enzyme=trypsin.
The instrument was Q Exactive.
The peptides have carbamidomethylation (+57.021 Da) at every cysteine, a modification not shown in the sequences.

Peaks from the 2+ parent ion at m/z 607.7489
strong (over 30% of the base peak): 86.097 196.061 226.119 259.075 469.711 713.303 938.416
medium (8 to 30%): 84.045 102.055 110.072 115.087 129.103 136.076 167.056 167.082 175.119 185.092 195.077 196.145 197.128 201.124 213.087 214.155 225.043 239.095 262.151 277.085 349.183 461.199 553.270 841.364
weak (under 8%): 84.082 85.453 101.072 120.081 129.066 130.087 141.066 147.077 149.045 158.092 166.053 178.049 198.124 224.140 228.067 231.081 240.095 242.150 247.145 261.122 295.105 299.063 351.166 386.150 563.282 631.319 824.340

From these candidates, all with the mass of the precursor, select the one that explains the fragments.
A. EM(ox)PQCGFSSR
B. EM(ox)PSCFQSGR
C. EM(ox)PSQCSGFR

Answer: A, EM(ox)PQCGFSSR. Series b and y, matched ions: 9 for A, 5 for B and 5 for C.

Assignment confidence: 0.99
Annotated peaks: 84.045: imm. E-H2O; 101.072: imm. Q; 102.055: a1; 120.081: imm. F; 158.092: y1-NH3; 175.119: y1; 198.124: PQ-CO internal; 213.087: b2-CH4SO; 226.119: PQ internal; 259.075: b2-H2O; 262.151: y2; 277.085: b2; 349.183: y3; 386.150: PQC internal; 461.199: y8-NH3^2; 469.711: y8^2; 553.270: y5; 713.303: y6; 824.340: y7-NH3; 841.364: y7; 938.416: y8